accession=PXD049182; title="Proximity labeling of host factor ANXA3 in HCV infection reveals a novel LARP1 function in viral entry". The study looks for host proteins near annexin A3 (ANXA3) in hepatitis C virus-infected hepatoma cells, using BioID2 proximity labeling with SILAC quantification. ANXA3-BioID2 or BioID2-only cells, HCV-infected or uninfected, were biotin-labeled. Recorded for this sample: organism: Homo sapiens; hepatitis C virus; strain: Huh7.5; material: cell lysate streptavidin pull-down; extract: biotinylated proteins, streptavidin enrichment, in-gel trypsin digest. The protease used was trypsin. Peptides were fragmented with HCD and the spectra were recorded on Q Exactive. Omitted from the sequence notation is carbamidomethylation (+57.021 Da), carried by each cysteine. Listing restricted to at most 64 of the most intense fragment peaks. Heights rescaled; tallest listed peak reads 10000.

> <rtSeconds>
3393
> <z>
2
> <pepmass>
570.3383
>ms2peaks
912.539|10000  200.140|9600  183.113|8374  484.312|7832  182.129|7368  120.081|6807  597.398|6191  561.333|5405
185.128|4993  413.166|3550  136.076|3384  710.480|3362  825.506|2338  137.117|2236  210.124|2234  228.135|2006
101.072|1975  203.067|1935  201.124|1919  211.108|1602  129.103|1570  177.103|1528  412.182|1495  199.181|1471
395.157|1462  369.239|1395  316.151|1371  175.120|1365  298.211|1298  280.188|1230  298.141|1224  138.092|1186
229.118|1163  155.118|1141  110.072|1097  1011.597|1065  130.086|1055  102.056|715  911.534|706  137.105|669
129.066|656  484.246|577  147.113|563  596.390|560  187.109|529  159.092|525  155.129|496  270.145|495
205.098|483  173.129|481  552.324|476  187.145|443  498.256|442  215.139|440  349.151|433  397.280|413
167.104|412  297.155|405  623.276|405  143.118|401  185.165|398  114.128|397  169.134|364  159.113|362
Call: QVSDLISVLR[Label:13C(6)15N(4)] [firm]
Mods: a heavy SILAC label on R10
Precursor error: +3.1 ppm
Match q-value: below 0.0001
From protein: Probable ATP-dependent RNA helicase DDX5 (DDX5, P17844)
Measured neutral mass: 1138.662 Da
Order taken from the database: none
Ion assignments:
y8: 912.539
a2: 200.140
int. IS-H2O: 183.113
y4: 484.312
y5: 597.398
precursor-H2O^2+: 561.333
y1: 185.128
b4-NH3: 413.166
y6: 710.480
y7: 825.506
b2-H2O: 210.124
b2: 228.135
a1: 101.072
int. SD: 203.067
int. IS: 201.124
b2-NH3: 211.108
b4-H2O: 412.182
int. SDL: 316.151
y2: 298.211
b3-NH3: 298.141
int. DL: 229.118
y9: 1011.597
int. VS: 187.109
int. IS-CO: 173.129
y3: 397.280
b3-H2O: 297.155
int. VS-CO: 159.113